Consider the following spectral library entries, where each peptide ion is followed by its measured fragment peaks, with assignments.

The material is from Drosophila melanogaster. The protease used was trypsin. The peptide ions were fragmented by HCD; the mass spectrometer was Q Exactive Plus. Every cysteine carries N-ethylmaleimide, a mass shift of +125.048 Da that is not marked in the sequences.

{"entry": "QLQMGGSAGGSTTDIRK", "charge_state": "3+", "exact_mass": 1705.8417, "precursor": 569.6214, "data": [[120.081, 10], [129.066, 8, "int. AG"], [129.102, 30, "y1-H2O"], [130.086, 9, "y1-NH3"], [136.076, 7], [147.113, 19, "y1"], [167.082, 11], [175.119, 15], [185.092, 6], [196.144, 9], [197.129, 33], [200.140, 6, "y3-NH3++"], [201.124, 6], [202.082, 8, "int. GGS"], [214.155, 36, "a2"], [224.139, 11, "b2-H2O"], [225.124, 20, "b2-NH3"], [226.155, 7], [228.135, 5], [234.145, 10], [242.150, 23, "b2"], [244.166, 10], [255.109, 6], [273.119, 6, "int. GGSA"], [303.214, 6, "y2"], [313.151, 6], [325.188, 6], [352.198, 8, "b3-H2O"], [353.182, 72, "b3-NH3"], [370.210, 9, "b3"], [391.198, 6], [410.729, 5, "y7++"], [416.298, 25, "y3"], [439.242, 12, "y8++"], [467.752, 21, "y9++"], [483.237, 19, "b4-H2O"], [503.271, 22, "y10++"], [531.326, 11, "y4"], [546.787, 20, "y11++"], [551.610, 9], [557.614, 12], [562.931, 12], [563.618, 69, "precursor-H2O+++"], [575.298, 24, "y12++"], [594.801, 14, "y13-H2O++"], [603.807, 100, "y13++"], [632.373, 17, "y5"], [666.305, 6], [669.328, 78, "y14++"], [677.357, 6], [684.313, 11, "b7-H2O"], [715.842, 8], [724.352, 14, "y15-H2O++"], [724.845, 39, "y15-NH3++"], [733.357, 23, "y15++"], [733.421, 18, "y6"], [762.435, 6], [763.423, 6], [820.453, 11, "y7"], [824.429, 5], [869.395, 6, "b10-H2O"], [877.476, 17, "y8"], [934.496, 32, "y9"], [1005.533, 10, "y10"]]}
Estimated confidence: confident, 99%

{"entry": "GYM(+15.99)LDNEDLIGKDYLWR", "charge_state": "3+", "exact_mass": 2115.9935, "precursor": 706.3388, "data": [[146.096, 8], [169.134, 8], [175.119, 21, "y1"], [193.097, 72, "a2"], [197.129, 7], [217.134, 23], [221.092, 25, "b2"], [233.132, 28, "int. M(+15.99)L-CO"], [245.128, 19], [261.127, 10, "int. M(+15.99)L"], [288.203, 7], [304.130, 7, "b3-CH4SO"], [344.145, 9], [359.120, 9, "int. DNE"], [368.128, 37, "b3"], [408.192, 11], [469.249, 18, "y7++"], [474.147, 12, "int. DNED"], [474.284, 9, "y3"], [527.267, 9], [582.334, 9, "y9++"], [587.232, 10], [611.645, 32], [632.977, 10, "y15+++"], [637.347, 22, "y4"], [639.846, 8, "y10++"], [640.352, 8, "y10++ isotope"], [644.339, 7], [665.999, 7], [685.005, 33, "precursor-CH4SO+++"], [686.035, 7], [687.333, 7, "y16+++"], [697.424, 11], [697.920, 20], [704.367, 7, "y11++"], [708.339, 7], [718.352, 9], [752.374, 26, "y5"], [761.389, 31, "y12++"], [767.037, 27], [772.905, 8], [804.374, 17], [813.385, 16], [818.902, 76, "y13++"], [837.381, 7], [853.426, 8], [860.416, 8], [869.427, 7], [872.962, 12], [875.444, 100, "y14++"], [880.462, 8, "y6"], [916.964, 21, "y15-CH4SO++"], [929.985, 17], [937.489, 65, "y7"], [948.962, 37, "y15++"], [952.497, 7], [953.497, 9], [966.419, 7], [967.425, 8], [987.030, 6], [992.014, 8], [1050.573, 29, "y8"], [1163.652, 7, "y9"], [1278.689, 8, "y10"]]}
Estimated confidence: confident, 99%

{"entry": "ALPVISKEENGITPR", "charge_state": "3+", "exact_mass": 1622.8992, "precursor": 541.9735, "data": [[120.081, 20], [129.102, 33], [130.087, 6], [136.076, 13], [141.102, 4], [147.113, 8], [157.097, 4], [157.134, 41, "a2"], [169.097, 3], [169.134, 67, "int. PV-CO"], [171.113, 3, "int. GI"], [173.129, 3, "int. IS-CO"], [175.119, 12, "y1"], [180.102, 4], [183.113, 3, "int. IS-H2O"], [185.092, 7], [185.129, 16, "b2"], [185.165, 6, "int. VI-CO"], [187.144, 5, "int. IT-CO"], [197.129, 48, "int. PV"], [199.181, 6], [201.123, 6, "int. IS"], [213.160, 4, "int. VI"], [215.139, 3, "int. IT"], [216.134, 10, "int. SK"], [217.082, 3], [224.590, 3], [227.176, 3], [242.114, 4], [272.172, 11, "y2"], [276.167, 4], [282.182, 3, "b3"], [285.156, 4, "int. NGI"], [288.203, 14], [310.212, 11, "int. LPV"], [313.151, 4], [373.220, 18, "y3"], [396.188, 5], [414.198, 4, "int. ENGI"], [474.596, 7], [474.928, 8], [480.600, 100, "y13+++"], [486.303, 5, "y4"], [522.279, 19, "y9++"], [533.285, 4], [545.305, 4], [556.789, 3, "y10-H2O++"], [565.794, 37, "y10++"], [573.326, 3], [613.330, 10, "y11-H2O++"], [622.336, 94, "y11++"], [657.367, 12, "y6"], [670.389, 17], [671.870, 34, "y12++"], [720.396, 43, "y13++"], [771.435, 5], [786.408, 9, "y7"], [821.473, 4, "b8-NH3"], [899.494, 11], [915.451, 15, "y8"], [986.529, 10], [1043.548, 5, "y9"], [1130.579, 15, "y10"], [1243.665, 4, "y11"]]}
Estimated confidence: confident, 99%

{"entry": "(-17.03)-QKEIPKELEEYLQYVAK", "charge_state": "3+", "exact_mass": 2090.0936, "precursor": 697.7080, "data": [[147.113, 13, "y1"], [195.113, 5], [197.129, 5], [200.139, 4, "y2-H2O"], [215.139, 9, "int. EI-CO"], [218.150, 27, "y2"], [222.124, 13, "b2-H2O"], [223.108, 5, "b2-NH3"], [226.155, 22, "int. PK"], [240.134, 42, "b2"], [242.150, 4, "int. LQ"], [243.134, 6, "int. EI"], [249.160, 4], [317.218, 12, "y3"], [337.187, 5, "int. PKE-H2O"], [351.166, 30, "b3-H2O"], [353.219, 5], [355.198, 10, "int. PKE"], [369.177, 48, "b3"], [399.225, 5], [405.213, 6, "int. YLQ"], [418.729, 4, "b7++"], [436.256, 5], [454.266, 33, "a4"], [461.274, 6], [464.251, 10, "b4-H2O"], [466.230, 4], [468.282, 12, "int. KEIP"], [475.272, 4, "b8++"], [480.282, 25, "y4"], [482.261, 63, "b4"], [551.319, 5, "a5"], [579.314, 9, "b5"], [590.327, 5], [591.314, 9, "y5-NH3"], [597.324, 20, "int. PKELE"], [604.314, 6, "b10++"], [608.340, 34, "y5"], [671.847, 8], [685.846, 6, "b11++"], [691.702, 7, "precursor-H2O+++"], [721.424, 41, "y6"], [726.366, 21, "int. PKELEE"], [756.901, 10, "y12++"], [796.423, 12, "y13-H2O++"], [805.427, 100, "y13++"], [818.440, 4, "b7-H2O"], [836.452, 8, "b7"], [861.969, 9, "y14++"], [884.488, 38, "y7"], [889.429, 12], [926.490, 7, "y15++"], [949.537, 6, "b8"], [1002.514, 9], [1013.530, 31, "y8"], [1078.577, 7, "b9"], [1130.571, 7], [1142.573, 21, "y9"], [1207.622, 12, "b10"], [1255.657, 11, "y10"], [1293.638, 4], [1370.685, 7, "b11"], [1384.698, 12, "y11"], [1392.701, 4]]}
Estimated confidence: confident, 99%